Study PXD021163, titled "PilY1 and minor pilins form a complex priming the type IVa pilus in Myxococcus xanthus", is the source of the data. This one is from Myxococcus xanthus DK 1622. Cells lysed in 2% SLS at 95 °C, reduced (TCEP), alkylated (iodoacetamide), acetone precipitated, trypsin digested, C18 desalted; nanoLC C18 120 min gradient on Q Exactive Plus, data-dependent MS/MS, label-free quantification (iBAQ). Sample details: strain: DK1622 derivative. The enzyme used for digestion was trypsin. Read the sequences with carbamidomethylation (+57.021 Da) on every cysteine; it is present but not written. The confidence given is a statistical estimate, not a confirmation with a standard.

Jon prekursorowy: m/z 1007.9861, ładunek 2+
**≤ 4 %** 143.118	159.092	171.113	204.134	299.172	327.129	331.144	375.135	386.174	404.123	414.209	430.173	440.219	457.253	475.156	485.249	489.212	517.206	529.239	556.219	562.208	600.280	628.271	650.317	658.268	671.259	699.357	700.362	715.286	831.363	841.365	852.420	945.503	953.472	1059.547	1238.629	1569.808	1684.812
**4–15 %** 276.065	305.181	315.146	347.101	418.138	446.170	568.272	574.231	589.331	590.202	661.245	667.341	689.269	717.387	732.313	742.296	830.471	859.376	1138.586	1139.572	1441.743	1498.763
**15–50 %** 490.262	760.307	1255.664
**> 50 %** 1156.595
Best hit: AVCDAGWVPNDLQVGQTGK
Estimated probability: 99%
PTMs: only the fixed ones | Formula: C86H135N25O29S | Calculated mass: 2013.9578 Da | Error: -0.1 ppm | Explained intensity: 83% | Bonds covered: 15 of 18 | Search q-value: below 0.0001 | Precursor neutral mass: 2013.958 Da
Fragment assignments: 204.134 = y2, 305.181 = y3, 490.262 = y5, 589.331 = y6, 717.387 = y7, 830.471 = y8, 945.503 = y9, 1059.547 = y10, 1156.595 = y11, 1255.664 = y12, 1441.743 = y13, 1498.763 = y14, 1569.808 = y15, 171.113 = b2, 331.144 = b3, 446.170 = b4, 517.206 = b5, 574.231 = b6, 760.307 = b7, 859.376 = b8, 700.362 = y7-NH3, 1138.586 = y11-H2O, 1139.572 = y11-NH3, 1238.629 = y12-NH3, 556.219 = b6-H2O, 742.296 = b7-H2O, 841.365 = b8-H2O, 143.118 = a2, 489.212 = a5, 732.313 = a7, 276.065 = int CD, 315.146 = int AGW, 327.129 = int PND, 347.101 = int CDA, 375.135 = int VCD, 404.123 = int CDAG, 430.173 = int DAGW, 568.272 = int PNDLQ, 667.341 = int PNDLQV, 159.092 = imm(W)